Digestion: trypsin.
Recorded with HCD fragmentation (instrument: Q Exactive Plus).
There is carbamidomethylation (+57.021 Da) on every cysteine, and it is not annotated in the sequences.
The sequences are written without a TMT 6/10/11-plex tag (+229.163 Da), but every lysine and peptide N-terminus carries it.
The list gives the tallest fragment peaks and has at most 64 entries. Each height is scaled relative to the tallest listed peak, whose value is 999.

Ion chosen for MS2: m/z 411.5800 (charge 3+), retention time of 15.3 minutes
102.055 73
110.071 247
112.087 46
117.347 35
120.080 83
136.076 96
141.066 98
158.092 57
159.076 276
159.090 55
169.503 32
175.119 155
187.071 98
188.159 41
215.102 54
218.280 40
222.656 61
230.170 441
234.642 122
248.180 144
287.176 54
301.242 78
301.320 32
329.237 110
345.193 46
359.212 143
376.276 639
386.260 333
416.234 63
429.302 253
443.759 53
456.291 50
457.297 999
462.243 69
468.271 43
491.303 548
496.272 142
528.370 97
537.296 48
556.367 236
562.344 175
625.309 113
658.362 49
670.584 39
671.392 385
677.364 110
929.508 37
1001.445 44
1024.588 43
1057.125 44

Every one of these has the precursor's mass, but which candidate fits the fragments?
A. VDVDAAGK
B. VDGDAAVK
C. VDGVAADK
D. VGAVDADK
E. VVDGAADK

Candidate D, VGAVDADK. Matched b and y fragment ions: 3 for A, 2 for B, 5 for C, 9 for D and 5 for E.

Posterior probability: 0.99
Peak labels: internal-DA-CO = 159.08, internal-DA = 187.07, internal-VD = 215.10, cleaved tag = 230.17, a1 = 301.24, b1 = 329.24, y1 = 376.28, b2 = 386.26, a3 = 429.30, b3 = 457.30, y2 = 491.30, a4 = 528.37, b4 = 556.37, y3 = 562.34, b5 = 671.39, y4 = 677.36